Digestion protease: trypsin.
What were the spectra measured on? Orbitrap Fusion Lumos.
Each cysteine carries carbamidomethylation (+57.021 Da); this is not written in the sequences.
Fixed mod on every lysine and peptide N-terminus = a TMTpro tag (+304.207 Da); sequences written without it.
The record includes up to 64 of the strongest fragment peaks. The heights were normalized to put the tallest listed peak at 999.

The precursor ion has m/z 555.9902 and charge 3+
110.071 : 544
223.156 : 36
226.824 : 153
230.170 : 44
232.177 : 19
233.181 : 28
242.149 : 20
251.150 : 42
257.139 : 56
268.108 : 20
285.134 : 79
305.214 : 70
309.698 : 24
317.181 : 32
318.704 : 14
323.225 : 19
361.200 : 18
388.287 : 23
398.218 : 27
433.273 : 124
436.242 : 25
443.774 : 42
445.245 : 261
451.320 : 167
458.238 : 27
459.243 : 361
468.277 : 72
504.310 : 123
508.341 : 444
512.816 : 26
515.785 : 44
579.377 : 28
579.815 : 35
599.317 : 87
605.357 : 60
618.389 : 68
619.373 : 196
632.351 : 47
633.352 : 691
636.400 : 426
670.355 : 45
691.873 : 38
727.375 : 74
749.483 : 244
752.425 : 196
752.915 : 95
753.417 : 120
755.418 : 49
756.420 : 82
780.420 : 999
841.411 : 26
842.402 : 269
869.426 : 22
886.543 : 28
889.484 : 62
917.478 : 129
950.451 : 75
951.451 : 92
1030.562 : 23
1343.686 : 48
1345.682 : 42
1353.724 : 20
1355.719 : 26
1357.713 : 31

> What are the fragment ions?
mz,ion
451.320,y1
508.341,y2
636.400,y3
318.704,y3++
749.483,y4
886.543,y5
443.774,y5++
433.273,b1
504.310,b2
633.352,b3
780.420,b4
917.478,b5
459.243,b5++
1030.562,b6
515.785,b6++
579.815,b7++
618.389,y3-H2O
619.373,y3-NH3
599.317,b8-H2O++
605.357,a3
752.425,a4
889.484,a5
223.156,HI-CO internal
242.149,IQ internal
251.150,HI internal
257.139,FH-CO internal
285.134,FH internal
398.218,FHI internal
110.071,imm H
305.214,intact tag

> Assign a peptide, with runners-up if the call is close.
QAEFHIQGK [99%]

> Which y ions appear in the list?
y1, y2, y3, y4 and y5.

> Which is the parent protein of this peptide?
2-amino-4-hydroxy-6-hydroxymethyldihydropteridine diphosphokinase (Bd0048, Q6MRM7), residues 156 to 164.